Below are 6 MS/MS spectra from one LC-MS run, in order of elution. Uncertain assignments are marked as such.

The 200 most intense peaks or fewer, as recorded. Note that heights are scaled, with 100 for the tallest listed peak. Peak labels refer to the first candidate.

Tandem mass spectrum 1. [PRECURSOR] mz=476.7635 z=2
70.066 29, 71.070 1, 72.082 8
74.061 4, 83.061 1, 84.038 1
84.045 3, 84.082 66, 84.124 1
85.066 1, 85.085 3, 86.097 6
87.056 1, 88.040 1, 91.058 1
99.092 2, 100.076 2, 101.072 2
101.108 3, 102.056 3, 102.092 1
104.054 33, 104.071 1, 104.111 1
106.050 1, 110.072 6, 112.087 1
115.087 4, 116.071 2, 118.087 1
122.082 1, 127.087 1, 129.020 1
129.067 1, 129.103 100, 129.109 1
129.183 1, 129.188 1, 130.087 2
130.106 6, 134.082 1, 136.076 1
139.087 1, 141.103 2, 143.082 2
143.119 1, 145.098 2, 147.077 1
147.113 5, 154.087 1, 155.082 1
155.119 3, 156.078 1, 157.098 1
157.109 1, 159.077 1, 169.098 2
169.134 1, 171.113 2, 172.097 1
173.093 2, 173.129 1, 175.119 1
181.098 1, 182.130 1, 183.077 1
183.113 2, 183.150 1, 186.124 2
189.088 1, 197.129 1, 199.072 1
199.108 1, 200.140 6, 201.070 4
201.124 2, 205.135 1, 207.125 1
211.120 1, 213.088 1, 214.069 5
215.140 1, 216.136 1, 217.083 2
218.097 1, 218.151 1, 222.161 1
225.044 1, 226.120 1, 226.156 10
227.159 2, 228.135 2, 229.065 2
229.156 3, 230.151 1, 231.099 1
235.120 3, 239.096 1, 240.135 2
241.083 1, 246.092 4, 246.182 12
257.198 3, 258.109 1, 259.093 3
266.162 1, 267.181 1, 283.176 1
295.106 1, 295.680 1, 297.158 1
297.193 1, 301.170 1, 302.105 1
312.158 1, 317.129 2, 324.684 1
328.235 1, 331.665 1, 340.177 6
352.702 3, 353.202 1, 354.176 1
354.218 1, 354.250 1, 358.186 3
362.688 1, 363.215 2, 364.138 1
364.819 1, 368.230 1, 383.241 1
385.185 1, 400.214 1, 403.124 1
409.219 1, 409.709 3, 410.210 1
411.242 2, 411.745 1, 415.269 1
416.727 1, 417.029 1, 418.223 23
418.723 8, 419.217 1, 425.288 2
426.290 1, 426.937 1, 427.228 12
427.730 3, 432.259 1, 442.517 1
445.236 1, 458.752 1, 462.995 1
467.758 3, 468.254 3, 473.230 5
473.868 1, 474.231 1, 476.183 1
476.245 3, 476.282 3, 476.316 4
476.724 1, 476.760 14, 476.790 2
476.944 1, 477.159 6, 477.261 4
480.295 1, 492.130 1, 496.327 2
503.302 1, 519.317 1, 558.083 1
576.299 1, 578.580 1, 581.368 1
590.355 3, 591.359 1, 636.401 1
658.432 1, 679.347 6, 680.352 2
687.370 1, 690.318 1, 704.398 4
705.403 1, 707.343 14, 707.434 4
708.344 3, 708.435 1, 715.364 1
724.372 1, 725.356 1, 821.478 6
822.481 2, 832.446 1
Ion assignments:
70.07	imm P
71.07	imm P isotope
72.08	imm V
84.08	imm K-NH3
85.09	imm K-NH3 isotope
87.06	imm N
100.08	y1-H2O
101.11	imm K
104.05	imm M
110.07	imm H
112.09	imm R-NH3
118.09	y1
218.10	a2
229.07	b2-NH3
229.16	y2-NH3
246.09	b2
246.18	y2
317.13	b3
354.18	b6++
354.22	y6++
363.22	internal PHK
383.24	y3
409.22	b7-H2O++
409.71	b7-NH3++
410.21	b7-NH3++ isotope
411.24	y7++
411.75	y7++ isotope
418.22	b7++
418.72	b7++ isotope
445.24	a4
467.76	p-H2O++
468.25	p-NH3++
473.23	b4
474.23	b4 isotope
476.76	p++
480.30	y4
519.32	internal RPHK
636.40	y5
679.35	a6
680.35	a6 isotope
690.32	b6-NH3
707.34	b6
707.43	y6
708.34	b6 isotope
708.44	y6 isotope
821.48	y7
822.48	y7 isotope
Likeliest peptide: MNARPHKV, probability 90%
Mass error: +5.4 ppm
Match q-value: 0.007
Residues the ladder does not order: none

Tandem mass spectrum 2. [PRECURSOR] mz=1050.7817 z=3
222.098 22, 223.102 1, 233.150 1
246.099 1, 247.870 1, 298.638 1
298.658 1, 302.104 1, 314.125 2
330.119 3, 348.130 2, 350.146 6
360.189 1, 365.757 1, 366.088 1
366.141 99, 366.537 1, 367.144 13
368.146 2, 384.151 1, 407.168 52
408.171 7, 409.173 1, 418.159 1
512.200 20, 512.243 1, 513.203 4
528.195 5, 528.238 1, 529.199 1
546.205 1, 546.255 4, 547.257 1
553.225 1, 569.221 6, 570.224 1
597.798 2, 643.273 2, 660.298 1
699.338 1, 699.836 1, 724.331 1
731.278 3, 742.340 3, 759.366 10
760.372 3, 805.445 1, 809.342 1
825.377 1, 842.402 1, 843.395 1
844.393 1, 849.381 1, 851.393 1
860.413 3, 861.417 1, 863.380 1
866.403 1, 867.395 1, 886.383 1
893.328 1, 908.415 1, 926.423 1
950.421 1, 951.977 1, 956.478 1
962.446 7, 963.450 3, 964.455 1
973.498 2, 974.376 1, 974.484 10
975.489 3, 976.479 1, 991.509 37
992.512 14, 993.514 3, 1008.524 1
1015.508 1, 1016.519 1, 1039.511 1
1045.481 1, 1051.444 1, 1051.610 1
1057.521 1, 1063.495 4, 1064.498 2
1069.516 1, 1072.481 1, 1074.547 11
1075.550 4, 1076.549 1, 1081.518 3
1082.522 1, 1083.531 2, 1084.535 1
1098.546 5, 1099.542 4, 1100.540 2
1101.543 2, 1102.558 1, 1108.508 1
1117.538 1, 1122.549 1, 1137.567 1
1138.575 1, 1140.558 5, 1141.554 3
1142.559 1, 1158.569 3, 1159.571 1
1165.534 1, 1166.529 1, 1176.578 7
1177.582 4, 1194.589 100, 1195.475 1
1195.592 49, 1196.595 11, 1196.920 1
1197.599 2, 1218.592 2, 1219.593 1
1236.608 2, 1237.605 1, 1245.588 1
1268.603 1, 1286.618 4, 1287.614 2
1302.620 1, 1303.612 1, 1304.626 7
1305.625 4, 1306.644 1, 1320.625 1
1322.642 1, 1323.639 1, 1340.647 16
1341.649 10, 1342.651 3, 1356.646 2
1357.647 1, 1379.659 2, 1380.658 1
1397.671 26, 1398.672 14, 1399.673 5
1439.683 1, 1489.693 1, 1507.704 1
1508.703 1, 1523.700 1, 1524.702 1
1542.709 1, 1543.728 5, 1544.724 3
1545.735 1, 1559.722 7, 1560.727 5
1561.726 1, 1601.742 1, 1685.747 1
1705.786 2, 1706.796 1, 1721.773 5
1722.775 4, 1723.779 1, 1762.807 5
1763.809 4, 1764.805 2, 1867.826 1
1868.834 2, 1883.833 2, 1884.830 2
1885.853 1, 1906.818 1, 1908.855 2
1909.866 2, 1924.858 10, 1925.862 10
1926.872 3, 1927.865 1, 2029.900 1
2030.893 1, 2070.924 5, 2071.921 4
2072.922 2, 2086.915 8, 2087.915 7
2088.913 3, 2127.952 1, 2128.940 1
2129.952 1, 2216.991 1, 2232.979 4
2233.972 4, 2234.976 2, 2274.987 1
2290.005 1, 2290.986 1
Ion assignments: -
Likeliest peptide: no reliable match

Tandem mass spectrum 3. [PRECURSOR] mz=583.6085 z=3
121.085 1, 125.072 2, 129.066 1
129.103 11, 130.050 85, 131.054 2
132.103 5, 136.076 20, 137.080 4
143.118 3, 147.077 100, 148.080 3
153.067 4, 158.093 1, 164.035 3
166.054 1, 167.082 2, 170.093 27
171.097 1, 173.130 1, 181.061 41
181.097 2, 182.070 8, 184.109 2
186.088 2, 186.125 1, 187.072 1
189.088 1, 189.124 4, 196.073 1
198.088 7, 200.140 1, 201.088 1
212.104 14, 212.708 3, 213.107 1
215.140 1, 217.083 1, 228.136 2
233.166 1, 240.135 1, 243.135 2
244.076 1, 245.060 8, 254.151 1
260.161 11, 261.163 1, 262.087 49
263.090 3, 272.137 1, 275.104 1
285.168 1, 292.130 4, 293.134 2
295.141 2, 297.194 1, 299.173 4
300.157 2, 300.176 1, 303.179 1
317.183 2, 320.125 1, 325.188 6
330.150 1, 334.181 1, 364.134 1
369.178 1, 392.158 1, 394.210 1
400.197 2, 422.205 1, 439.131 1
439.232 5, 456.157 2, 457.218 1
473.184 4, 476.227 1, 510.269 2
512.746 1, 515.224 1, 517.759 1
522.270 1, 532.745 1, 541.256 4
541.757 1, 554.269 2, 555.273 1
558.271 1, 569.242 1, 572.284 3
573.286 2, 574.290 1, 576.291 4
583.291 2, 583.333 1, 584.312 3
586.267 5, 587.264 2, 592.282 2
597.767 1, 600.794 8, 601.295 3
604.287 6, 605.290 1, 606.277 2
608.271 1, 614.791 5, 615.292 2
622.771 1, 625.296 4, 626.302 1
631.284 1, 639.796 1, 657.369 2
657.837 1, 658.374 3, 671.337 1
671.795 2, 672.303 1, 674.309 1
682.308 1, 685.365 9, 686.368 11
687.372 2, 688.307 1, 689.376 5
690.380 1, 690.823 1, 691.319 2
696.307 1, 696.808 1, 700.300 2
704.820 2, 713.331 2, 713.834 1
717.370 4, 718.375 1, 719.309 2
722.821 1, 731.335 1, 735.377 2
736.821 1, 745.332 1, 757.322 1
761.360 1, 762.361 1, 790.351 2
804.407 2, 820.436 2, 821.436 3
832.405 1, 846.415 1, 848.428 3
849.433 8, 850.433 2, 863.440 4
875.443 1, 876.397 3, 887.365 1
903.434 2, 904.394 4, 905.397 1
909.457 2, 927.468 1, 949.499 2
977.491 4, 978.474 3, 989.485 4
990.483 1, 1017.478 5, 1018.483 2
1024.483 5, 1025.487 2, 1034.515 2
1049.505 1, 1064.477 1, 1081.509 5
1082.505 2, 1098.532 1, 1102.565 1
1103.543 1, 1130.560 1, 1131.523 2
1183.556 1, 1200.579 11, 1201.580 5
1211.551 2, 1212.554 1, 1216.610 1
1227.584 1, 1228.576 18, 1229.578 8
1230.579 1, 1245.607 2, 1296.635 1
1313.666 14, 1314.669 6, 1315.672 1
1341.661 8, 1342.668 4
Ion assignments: -
Likeliest peptide: unidentified

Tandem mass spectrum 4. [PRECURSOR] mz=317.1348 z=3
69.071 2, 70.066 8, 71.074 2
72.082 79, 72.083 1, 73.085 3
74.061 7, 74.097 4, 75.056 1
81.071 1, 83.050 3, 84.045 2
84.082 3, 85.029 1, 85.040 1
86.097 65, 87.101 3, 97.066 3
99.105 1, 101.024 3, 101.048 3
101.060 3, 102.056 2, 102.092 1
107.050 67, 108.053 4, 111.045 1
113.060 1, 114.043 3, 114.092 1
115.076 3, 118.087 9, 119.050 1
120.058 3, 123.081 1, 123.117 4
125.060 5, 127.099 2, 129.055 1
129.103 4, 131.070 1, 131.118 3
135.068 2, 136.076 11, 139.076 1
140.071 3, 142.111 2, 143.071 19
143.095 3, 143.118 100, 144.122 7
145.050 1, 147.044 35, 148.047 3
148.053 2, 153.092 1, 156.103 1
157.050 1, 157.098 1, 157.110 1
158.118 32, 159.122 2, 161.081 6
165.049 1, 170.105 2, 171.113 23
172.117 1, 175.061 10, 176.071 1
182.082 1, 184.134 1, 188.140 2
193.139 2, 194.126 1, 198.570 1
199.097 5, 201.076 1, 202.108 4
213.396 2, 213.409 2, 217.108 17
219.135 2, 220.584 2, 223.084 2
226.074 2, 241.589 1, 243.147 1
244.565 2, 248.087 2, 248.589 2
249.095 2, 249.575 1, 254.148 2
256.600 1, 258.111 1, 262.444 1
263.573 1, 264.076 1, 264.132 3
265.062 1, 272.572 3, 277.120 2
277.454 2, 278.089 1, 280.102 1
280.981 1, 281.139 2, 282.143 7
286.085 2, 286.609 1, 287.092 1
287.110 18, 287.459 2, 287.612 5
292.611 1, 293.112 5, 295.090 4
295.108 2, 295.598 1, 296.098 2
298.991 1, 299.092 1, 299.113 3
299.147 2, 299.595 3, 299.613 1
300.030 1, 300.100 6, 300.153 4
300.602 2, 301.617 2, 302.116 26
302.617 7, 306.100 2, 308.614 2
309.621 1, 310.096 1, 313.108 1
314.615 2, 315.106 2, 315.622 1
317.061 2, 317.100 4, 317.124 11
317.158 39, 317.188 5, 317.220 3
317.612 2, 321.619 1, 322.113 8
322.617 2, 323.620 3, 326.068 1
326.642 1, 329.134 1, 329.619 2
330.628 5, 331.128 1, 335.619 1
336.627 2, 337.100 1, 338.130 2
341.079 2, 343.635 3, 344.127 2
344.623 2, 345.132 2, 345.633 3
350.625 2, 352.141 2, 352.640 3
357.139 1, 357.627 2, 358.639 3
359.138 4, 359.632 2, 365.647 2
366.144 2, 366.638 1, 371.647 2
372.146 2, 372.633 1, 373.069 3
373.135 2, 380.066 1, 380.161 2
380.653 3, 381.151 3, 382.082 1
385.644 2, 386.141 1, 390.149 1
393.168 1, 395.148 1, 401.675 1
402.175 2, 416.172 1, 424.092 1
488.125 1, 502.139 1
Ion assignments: -
Likeliest peptide: unidentified

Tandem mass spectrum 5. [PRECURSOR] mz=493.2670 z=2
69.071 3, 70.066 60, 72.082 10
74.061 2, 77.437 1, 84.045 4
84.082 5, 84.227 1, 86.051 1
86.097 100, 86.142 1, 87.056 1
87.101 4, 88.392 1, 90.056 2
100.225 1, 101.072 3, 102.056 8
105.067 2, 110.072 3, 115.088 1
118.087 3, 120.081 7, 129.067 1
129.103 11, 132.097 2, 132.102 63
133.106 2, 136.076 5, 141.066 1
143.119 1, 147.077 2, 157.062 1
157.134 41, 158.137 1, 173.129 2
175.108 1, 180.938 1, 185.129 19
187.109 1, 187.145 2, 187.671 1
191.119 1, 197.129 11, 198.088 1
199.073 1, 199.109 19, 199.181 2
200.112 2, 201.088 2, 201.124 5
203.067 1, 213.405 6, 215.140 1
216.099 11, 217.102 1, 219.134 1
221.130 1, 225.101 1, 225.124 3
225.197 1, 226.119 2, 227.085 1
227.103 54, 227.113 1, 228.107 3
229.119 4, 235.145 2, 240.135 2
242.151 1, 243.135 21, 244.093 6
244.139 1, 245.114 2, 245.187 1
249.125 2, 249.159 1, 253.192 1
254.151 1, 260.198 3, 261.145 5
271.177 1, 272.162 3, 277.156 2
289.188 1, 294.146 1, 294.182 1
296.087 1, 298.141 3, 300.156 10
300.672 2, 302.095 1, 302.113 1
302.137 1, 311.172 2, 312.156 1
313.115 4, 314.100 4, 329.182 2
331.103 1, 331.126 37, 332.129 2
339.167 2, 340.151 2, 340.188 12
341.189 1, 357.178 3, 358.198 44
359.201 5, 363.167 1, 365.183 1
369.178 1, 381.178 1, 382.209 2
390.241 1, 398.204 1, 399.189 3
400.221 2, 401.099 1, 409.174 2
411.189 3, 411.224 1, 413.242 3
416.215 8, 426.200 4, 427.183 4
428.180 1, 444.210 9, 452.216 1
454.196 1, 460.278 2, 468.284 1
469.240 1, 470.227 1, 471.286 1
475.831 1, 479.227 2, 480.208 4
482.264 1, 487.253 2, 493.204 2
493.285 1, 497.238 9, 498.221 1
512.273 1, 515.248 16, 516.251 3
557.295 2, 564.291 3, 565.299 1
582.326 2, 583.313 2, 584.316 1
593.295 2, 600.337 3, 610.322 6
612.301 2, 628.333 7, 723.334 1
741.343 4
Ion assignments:
70.07	imm P
84.05	imm E-H2O
86.10	imm L/I
87.10	imm L/I isotope
101.07	imm Q
102.06	imm E
132.10	y1
133.11	y1 isotope
157.13	a2
158.14	a2 isotope
173.13	internal LS-CO
185.13	b2
198.09	internal SQ-H2O
199.11	internal PE-CO
200.11	internal PE-CO isotope
201.12	internal LS
216.10	internal SQ
217.10	internal SQ isotope
227.10	internal PE
228.11	internal PE isotope
229.12	internal DI
243.14	y2-H2O
244.09	internal QD
244.14	y2-H2O isotope
254.15	b3-H2O
261.15	y2
272.16	b3
311.17	internal LSQ-H2O
313.12	internal SQD-H2O
329.18	internal LSQ
331.13	internal SQD
332.13	internal SQD isotope
340.19	y3-H2O
341.19	y3-H2O isotope
357.18	internal QDI
358.20	y3
359.20	y3 isotope
382.21	b4-H2O
400.22	b4
444.21	internal LSQD
471.29	y4
487.25	a5
497.24	b5-H2O
498.22	b5-NH3
515.25	b5
516.25	b5 isotope
600.34	a6
610.32	b6-H2O
628.33	b6
Likeliest peptide: ALSQDIPEI, probability 98%
Mass error: +6.8 ppm
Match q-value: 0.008
Residues the ladder does not order: A1-L2

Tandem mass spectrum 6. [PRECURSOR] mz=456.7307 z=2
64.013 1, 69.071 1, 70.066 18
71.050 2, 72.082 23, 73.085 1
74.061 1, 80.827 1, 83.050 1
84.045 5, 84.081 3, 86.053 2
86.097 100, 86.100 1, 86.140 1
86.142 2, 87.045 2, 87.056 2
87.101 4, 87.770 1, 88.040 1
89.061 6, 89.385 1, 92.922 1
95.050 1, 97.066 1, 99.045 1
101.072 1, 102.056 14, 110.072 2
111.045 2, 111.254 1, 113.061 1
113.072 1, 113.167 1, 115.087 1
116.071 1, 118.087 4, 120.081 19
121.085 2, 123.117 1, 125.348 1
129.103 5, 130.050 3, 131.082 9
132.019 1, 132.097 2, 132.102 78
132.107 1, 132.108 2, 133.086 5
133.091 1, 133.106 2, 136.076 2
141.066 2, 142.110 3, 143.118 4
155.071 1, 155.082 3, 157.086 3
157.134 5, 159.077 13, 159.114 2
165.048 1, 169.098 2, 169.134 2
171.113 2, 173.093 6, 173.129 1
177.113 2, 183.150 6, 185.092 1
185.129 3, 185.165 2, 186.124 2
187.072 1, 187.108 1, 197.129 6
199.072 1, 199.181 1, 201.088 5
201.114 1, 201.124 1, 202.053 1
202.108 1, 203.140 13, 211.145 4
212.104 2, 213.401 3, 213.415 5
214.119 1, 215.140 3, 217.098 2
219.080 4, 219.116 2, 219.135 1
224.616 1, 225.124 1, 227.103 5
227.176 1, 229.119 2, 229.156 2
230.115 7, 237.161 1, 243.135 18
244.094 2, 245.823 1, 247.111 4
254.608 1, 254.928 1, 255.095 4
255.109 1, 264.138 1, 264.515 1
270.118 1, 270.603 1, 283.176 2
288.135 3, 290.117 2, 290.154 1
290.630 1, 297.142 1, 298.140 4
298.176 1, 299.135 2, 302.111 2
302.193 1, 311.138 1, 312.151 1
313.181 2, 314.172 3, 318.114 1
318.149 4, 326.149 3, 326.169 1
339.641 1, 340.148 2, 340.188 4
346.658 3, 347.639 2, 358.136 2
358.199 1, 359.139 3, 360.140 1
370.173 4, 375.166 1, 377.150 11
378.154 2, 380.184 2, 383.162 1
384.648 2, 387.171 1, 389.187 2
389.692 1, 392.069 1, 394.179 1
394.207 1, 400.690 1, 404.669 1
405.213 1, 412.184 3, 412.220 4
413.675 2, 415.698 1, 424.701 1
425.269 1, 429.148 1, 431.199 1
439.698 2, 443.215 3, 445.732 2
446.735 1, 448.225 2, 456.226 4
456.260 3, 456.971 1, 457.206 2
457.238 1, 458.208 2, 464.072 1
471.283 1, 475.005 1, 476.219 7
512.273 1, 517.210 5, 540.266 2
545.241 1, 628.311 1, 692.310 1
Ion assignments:
72.08	imm V
73.09	imm V isotope
86.10	imm L/I
120.08	imm F
121.09	imm F isotope
131.08	a2
132.10	y1
141.07	b2-H2O
159.08	b2
185.13	y2-H2O
203.14	y2
212.10	b3-H2O
219.08	internal AM(ox)
219.12	internal M(ox)V-CO
230.12	b3
247.11	internal M(ox)V
290.12	internal AAM(ox)
318.15	internal AM(ox)V
359.14	b4-H2O
360.14	b4-H2O isotope
377.15	b4
378.15	b4 isotope
389.19	internal AAM(ox)V
394.18	internal M(ox)VF
405.21	internal VFSA
412.22	b5-CH4SO
448.23	a5
476.22	b5
692.31	b7-H2O
Likeliest peptide: SAAM(ox)VFSAL, probability 85%; or anything else, probability 15%
Mass error: +5.0 ppm
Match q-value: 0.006
Residues the ladder does not order: S1-A2, F6-S7

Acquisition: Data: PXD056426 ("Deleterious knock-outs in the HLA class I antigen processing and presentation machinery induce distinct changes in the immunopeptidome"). The sample was taken from Homo sapiens. Sample conditions: strain: HAP1; material: cultured cells; extract: HLA class I immunopeptides (W6/32 immunoprecipitation). Was there a digestion step? No, the peptides were measured without protease treatment. These are HCD spectra acquired on Q Exactive HF.